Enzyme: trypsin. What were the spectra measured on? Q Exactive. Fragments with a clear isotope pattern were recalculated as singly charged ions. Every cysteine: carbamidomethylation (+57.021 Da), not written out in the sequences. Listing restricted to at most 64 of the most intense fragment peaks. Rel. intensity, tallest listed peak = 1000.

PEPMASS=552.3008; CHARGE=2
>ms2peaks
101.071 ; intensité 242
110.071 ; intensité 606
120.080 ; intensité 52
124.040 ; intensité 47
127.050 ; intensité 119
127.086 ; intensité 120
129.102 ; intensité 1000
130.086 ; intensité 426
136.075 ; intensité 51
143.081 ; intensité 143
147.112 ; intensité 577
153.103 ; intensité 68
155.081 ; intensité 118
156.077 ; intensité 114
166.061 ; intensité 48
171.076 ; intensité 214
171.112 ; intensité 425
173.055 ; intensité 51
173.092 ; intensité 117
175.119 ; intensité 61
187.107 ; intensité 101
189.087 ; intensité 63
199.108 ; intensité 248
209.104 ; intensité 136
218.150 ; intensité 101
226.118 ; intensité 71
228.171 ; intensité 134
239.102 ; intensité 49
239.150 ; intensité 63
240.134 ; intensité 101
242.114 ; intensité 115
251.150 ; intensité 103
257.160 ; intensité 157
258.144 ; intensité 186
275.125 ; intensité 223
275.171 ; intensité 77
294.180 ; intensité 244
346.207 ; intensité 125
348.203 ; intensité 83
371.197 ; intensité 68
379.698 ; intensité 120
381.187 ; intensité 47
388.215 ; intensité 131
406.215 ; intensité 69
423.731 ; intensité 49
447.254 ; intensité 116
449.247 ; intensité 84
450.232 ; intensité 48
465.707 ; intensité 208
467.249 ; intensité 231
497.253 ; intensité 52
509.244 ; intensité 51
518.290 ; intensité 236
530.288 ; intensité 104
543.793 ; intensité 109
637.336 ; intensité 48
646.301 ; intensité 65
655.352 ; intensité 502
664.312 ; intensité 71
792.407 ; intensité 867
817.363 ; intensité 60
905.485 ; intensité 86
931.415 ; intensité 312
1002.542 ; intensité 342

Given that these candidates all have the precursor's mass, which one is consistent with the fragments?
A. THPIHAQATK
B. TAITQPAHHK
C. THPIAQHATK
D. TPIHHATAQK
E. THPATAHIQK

D
b and y ions matched in the spectrum: 6 for A, 3 for B, 4 for C, 12 for D and 3 for E.

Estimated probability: 0.99
Matched peaks: 101.071 is immonium Q; 110.071 is immonium H; 129.102 is y(1)-H2O; 130.086 is y(1)-NH3; 147.112 is y(1); 155.081 is internal AT-H2O; 171.112 is a(2); 173.092 is internal AT; 199.108 is b(2); 209.104 is internal HA; 251.150 is internal IH; 257.160 is y(2)-H2O; 258.144 is y(2)-NH3; 275.125 is internal HH; 275.171 is y(2); 294.180 is b(3)-H2O; 346.207 is y(3); 348.203 is internal PIH; 379.698 is b(7)^2+; 381.187 is internal HATA; 406.215 is b(8)-H2O^2+; 447.254 is y(4); 449.247 is b(4); 518.290 is y(5); 637.336 is y(6)-H2O; 655.352 is y(6); 792.407 is y(7); 905.485 is y(8); 1002.542 is y(9)